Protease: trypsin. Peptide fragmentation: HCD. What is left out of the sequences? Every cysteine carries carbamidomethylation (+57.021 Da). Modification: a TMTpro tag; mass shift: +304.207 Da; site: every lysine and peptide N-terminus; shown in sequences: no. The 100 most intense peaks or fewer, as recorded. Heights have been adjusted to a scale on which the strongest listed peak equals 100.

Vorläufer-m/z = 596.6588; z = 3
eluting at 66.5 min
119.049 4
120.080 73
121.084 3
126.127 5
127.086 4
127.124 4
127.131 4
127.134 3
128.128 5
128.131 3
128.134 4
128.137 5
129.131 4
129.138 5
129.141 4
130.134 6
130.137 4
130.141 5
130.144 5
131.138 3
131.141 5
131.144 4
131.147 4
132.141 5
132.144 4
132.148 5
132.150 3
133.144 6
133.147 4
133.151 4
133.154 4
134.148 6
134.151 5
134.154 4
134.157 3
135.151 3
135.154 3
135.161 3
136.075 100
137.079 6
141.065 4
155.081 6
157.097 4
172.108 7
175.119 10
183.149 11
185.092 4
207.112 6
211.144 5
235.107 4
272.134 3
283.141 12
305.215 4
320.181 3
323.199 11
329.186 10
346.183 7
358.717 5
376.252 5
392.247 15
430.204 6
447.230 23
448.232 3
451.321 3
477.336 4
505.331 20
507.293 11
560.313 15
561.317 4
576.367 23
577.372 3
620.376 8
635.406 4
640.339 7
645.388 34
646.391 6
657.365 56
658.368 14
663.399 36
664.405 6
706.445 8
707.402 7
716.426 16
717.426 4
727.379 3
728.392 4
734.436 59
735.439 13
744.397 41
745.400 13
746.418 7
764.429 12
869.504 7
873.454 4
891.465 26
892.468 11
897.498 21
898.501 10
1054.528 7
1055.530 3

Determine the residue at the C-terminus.
R, arginine.

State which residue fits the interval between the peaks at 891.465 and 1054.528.
The gap is 163.063, which matches tyrosine (Y), residue mass 163.063.

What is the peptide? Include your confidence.
SIASAYFSPLTGNR (99%)

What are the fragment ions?
- imm(F), 120.08
- imm(F) 13C, 121.08
- reporter ion, 126.13
- reporter ion, 127.12
- reporter ion, 127.13
- reporter ion, 127.13
- reporter ion, 128.13
- reporter ion, 128.13
- reporter ion, 128.13
- reporter ion, 128.14
- reporter ion, 129.13
- reporter ion, 129.14
- reporter ion, 129.14
- reporter ion, 130.13
- reporter ion, 130.14
- reporter ion, 130.14
- reporter ion, 130.14
- reporter ion, 131.14
- reporter ion, 131.14
- reporter ion, 131.14
- reporter ion, 131.15
- reporter ion, 132.14
- reporter ion, 132.14
- reporter ion, 132.15
- reporter ion, 132.15
- reporter ion, 133.14
- reporter ion, 133.15
- reporter ion, 133.15
- reporter ion, 133.15
- reporter ion, 134.15
- reporter ion, 134.15
- reporter ion, 134.15
- reporter ion, 134.16
- reporter ion, 135.15
- reporter ion, 135.15
- reporter ion, 135.16
- imm(Y), 136.08
- imm(Y) 13C, 137.08
- internal-SP-CO, 157.10
- y_1, 175.12
- internal-PL-CO, 183.15
- internal-SP, 185.09
- internal-AY-CO, 207.11
- internal-PL, 211.14
- internal-AY, 235.11
- y_2-NH3, 272.13
- tag ion, 305.22
- y_6-H2O(2+), 320.18
- y_6(2+), 329.19
- y_3, 346.18
- b_1, 392.25
- y_4-NH3, 430.20
- y_4, 447.23
- y_4 13C, 448.23
- a_2, 477.34
- b_2, 505.33
- y_5, 560.31
- y_5 13C, 561.32
- b_3, 576.37
- b_3 13C, 577.37
- a_4, 635.41
- y_6-NH3, 640.34
- b_4-H2O, 645.39
- b_4-H2O 13C, 646.39
- y_6, 657.37
- y_6 13C, 658.37
- b_4, 663.40
- b_4 13C, 664.41
- a_5, 706.45
- b_5-H2O, 716.43
- b_5-H2O 13C, 717.43
- y_7-NH3, 727.38
- b_5, 734.44
- b_5 13C, 735.44
- y_7, 744.40
- y_7 13C, 745.40
- a_6, 869.50
- y_8-H2O, 873.45
- y_8, 891.47
- y_8 13C, 892.47
- b_6, 897.50
- b_6 13C, 898.50
- y_9, 1054.53
- y_9 13C, 1055.53

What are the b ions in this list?
b1, b2, b3, b4, b5 and b6.

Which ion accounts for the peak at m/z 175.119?
At m/z 175.119 the ion is y_1, which denotes the last residue (R), charge 1+.

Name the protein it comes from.
WD repeat-containing protein 76 (WDR76, Q9H967), residues 497 to 510.